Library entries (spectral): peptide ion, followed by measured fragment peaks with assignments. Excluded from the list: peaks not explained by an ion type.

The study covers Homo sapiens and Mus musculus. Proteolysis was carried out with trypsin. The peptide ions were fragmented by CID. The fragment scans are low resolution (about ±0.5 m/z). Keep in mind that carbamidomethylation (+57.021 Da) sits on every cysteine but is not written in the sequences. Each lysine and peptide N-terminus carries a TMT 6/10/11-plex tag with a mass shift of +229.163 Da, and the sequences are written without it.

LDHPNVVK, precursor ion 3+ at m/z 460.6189
376.2 <276> [y1]
393.4 <999> [y5++]
403.8 <305> [b5++]
453.3 <238> [b6++]
454.8 <452> [p-H2O+++]
475.2 <360> [y2]
476.3 <52> [y2 iso1]
502.7 <180> [b7++]
574.3 <203> [y3]
575.4 <49> [y3 iso1]
595.3 <728> [b3]
596.3 <105> [b3 iso1]
Estimated probability: 95%

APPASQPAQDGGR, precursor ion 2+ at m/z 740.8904
273.1 <96> [a1]
289.2 <207> [y3]
301.3 <201> [b1]
542.6 <114> [y11++]
566.3 <23> [b4]
590.9 <999> [y12++]
653.4 <57> [b5]
700.1 <163> [y7]
701.1 <46> [y7 iso1]
732.2 <109> [p-H2O++]
781.6 <80> [b6]
782.6 <37> [b6 iso1]
1083.4 <77> [y11]
1084.3 <27> [y11 iso1]
1180.4 <493> [y12]
1181.3 <344> [y12 iso1]
1192.4 <253> [b10]
1193.5 <43> [b10 iso1]
Estimated probability: 99%

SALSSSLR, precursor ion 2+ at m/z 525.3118
175.2 <177> [y1]
271.1 <65> [y2-NH3]
289.1 <48> [a1]
317.0 <89> [b1]
360.2 <31> [a2]
388.1 <133> [b2]
445.1 <25> [y4-NH3]
462.3 <52> [y4]
501.2 <260> [b3]
502.3 <112> [b3 iso1]
516.4 <999> [p-H2O++]
549.1 <98> [y5]
588.2 <177> [b4]
657.4 <67> [b5-H2O]
662.2 <102> [y6]
675.2 <141> [b5]
733.5 <215> [y7]
744.3 <264> [b6-H2O]
745.4 <44> [b6-H2O iso1]
762.5 <506> [b6]
847.4 <64> [a7]
857.4 <164> [b7-H2O]
858.5 <72> [b7-H2O iso1]
875.2 <245> [b7]
876.1 <63> [b7 iso1]
Estimated probability: 99%

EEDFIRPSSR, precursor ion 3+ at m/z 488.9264
175.1 <35> [y1]
301.6 <26> [y5++]
359.1 <33> [b1]
431.9 <999> [y7++]
446.1 <116> [y4]
447.2 <34> [y4 iso1]
460.1 <21> [a2]
483.2 <147> [p-H2O+++]
553.7 <23> [y9++]
603.1 <399> [b3]
604.2 <108> [b3 iso1]
750.2 <53> [b4]
751.3 <28> [b4 iso1]
Estimated probability: 99%

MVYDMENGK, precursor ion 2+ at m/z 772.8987
333.2 <97> [a1]
361.1 <249> [b1]
376.0 <51> [y1]
432.2 <56> [a2]
433.1 <129> [y2]
434.1 <28> [y2 iso1]
460.2 <315> [b2]
461.3 <34> [b2 iso1]
547.2 <185> [y3]
548.3 <67> [y3 iso1]
595.2 <36> [a3]
623.1 <119> [b3]
624.1 <55> [b3 iso1]
676.2 <110> [y4]
738.3 <999> [b4]
739.4 <150> [b4 iso1]
763.9 <257> [p-H2O++]
807.4 <858> [y5]
808.4 <62> [y5 iso1]
869.1 <58> [b5]
922.2 <204> [y6]
923.4 <61> [y6 iso1]
998.3 <198> [b6]
999.4 <69> [b6 iso1]
1085.3 <363> [y7]
1086.4 <154> [y7 iso1]
1112.3 <57> [b7]
1113.3 <41> [b7 iso1]
1169.3 <63> [b8]
1170.3 <44> [b8 iso1]
1184.3 <277> [y8]
1185.4 <79> [y8 iso1]
Estimated probability: 99%